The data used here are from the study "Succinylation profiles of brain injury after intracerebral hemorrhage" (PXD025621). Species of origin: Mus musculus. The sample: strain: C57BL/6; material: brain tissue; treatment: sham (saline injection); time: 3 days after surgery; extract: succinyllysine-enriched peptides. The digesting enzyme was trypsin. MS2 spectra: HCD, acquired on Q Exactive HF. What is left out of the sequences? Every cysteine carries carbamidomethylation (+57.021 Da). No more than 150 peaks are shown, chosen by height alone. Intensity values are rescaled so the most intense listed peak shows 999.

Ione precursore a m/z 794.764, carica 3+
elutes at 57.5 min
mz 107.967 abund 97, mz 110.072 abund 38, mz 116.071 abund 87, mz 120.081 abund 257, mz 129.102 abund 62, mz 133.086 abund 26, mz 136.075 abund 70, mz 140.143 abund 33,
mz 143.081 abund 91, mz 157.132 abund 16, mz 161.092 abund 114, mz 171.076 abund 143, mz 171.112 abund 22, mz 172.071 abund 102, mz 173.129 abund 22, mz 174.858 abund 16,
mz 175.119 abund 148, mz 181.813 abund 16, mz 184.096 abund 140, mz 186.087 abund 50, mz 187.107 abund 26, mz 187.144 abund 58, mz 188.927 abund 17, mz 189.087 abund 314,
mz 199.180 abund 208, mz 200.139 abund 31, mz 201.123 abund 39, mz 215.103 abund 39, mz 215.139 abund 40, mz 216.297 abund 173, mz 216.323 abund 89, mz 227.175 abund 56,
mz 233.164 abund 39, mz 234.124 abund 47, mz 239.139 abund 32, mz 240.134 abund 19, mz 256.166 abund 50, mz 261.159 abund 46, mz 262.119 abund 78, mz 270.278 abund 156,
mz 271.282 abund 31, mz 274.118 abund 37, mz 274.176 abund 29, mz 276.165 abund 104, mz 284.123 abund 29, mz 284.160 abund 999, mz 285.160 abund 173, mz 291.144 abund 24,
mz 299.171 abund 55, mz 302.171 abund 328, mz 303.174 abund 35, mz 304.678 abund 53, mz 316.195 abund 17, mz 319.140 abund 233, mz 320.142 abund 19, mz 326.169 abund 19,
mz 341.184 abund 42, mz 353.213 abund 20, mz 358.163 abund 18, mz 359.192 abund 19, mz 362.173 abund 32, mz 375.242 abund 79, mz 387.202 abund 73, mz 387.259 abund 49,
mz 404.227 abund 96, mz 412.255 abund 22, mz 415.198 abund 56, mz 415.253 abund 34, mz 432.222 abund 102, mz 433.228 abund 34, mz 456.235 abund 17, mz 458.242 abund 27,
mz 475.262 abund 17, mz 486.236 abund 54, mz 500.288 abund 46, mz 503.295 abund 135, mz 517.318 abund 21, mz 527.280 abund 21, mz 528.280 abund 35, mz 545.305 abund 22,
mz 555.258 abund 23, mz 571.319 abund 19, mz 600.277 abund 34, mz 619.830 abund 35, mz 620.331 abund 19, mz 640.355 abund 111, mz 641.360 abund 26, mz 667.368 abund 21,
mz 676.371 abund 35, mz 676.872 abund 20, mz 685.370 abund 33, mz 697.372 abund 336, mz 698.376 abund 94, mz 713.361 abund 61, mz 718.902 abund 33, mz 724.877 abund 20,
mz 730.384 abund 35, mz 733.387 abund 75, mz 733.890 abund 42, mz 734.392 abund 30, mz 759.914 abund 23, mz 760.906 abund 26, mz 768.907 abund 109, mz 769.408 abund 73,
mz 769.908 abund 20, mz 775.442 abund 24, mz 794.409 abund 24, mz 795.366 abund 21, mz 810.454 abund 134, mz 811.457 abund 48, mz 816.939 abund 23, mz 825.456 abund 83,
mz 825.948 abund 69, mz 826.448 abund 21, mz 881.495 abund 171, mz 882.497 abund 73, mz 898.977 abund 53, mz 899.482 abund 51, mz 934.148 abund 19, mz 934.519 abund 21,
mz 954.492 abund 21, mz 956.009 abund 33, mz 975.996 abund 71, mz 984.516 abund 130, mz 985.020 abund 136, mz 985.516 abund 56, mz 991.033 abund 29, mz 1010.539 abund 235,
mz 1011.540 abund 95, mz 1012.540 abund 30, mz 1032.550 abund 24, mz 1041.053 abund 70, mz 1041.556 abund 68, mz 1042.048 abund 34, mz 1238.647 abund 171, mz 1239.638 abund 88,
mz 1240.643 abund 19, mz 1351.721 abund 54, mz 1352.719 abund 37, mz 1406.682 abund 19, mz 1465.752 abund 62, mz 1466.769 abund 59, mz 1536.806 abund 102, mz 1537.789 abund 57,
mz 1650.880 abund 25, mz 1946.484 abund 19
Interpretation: STIIGNFIANLK(+100.02)EALGHQVTR (secure)
PTMs: succinylation on K12
Theoretical neutral mass: 2381.2703 Da
From protein: Probable arginine--tRNA ligase, mitochondrial (Rars2, Q3U186)
Peaks accounted for: imm. H = 110.07; imm. F = 120.08; a2 = 161.09; b2-H2O = 171.08; int(IG) = 171.11; int(GN) = 172.07; int(VT-CO) = 173.13; y1 = 175.12; int(AN) = 186.09; int(TI-CO) = 187.14; b2 = 189.09; int(II-CO) = 199.18; int(VT) = 201.12; int(TI) = 215.14; int(II) = 227.18; int(FI-CO) = 233.16; int(NF-CO) = 234.12; int(FI) = 261.16; int(NF) = 262.12; a3 = 274.18; y2 = 276.17; b3-H2O = 284.16; int(IAN) = 299.17; b3 = 302.17; b3 isotope = 303.17; int(GNF) = 319.14; int(GNF) isotope = 320.14; int(K(+100.02)E) = 358.16; y3 = 375.24; a4 = 387.26; int(IANL) = 412.26; b4 = 415.25; int(IGNF) = 432.22; int(IGNF) isotope = 433.23; y4 = 503.30; int(ANLK(+100.02)) = 527.28; y10++ = 619.83; y10++ isotope = 620.33; y5 = 640.36; y5 isotope = 641.36; y11-H2O++ = 667.37; y11++ = 676.37; y11++ isotope = 676.87; y6 = 697.37; y6 isotope = 698.38; y12-NH3++ = 724.88; b7 = 733.39; b7 isotope = 734.39; y13-H2O++ = 759.91; y13++ = 768.91; y13++ isotope = 769.41; y13++ 2nd isotope = 769.91; y7 = 810.45; y7 isotope = 811.46; y14-NH3++ = 816.94; y14++ = 825.46; y8 = 881.50; y8 isotope = 882.50; y15++ = 898.98; y15++ isotope = 899.48; y16++ = 956.01; y17-NH3++ = 976.00; y17++ = 984.52; y17++ isotope = 985.02; y17++ 2nd isotope = 985.52; y9 = 1010.54; y9 isotope = 1011.54; y9 2nd isotope = 1012.54; y18-NH3++ = 1032.55; y18++ = 1041.05; y18++ isotope = 1041.56; y10 = 1238.65; y11 = 1351.72; y11 isotope = 1352.72; y12 = 1465.75; y13 = 1536.81